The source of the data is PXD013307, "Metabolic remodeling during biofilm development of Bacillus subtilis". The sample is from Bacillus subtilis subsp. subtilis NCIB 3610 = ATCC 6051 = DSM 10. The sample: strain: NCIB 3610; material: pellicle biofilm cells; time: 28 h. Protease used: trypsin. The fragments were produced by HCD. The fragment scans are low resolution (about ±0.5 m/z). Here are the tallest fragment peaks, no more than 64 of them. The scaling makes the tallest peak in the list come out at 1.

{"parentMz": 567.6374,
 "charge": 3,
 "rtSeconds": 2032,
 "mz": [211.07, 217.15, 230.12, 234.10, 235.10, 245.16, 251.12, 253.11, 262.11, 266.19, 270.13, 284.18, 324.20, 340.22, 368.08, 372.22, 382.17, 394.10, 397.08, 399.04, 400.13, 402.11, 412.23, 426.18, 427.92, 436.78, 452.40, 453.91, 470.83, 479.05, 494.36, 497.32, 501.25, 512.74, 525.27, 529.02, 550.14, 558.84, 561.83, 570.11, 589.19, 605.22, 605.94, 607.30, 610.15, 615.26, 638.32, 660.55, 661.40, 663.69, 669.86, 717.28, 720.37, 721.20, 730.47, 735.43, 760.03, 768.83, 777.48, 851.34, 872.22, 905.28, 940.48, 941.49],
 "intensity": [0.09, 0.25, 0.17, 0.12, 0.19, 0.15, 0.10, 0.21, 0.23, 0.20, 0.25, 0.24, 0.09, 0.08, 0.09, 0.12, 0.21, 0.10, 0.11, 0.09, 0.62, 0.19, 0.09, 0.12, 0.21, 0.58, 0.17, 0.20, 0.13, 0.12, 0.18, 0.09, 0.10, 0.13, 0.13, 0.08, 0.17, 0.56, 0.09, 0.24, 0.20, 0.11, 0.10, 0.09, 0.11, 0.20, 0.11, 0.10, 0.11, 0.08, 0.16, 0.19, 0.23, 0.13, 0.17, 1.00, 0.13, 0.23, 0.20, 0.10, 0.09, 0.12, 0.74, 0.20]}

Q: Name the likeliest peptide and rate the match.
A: FNTEAK(but)PLDNVNIR (0.85)

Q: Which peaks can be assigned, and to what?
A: 234.10 -> a2, 262.11 -> b2, 270.13 -> y2-H2O, 402.11 -> y3, 470.83 -> y8++, 501.25 -> y4, 561.83 -> precursor-H2O+++, 570.11 -> y9++, 605.22 -> y10++, 615.26 -> y5, 669.86 -> y11++, 720.37 -> y12++, 730.47 -> y6, 777.48 -> y13++, 940.48 -> y8, 941.49 -> y8 iso1

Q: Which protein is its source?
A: Oligopeptide-binding protein OppA (oppA, P24141), residues 305 to 318.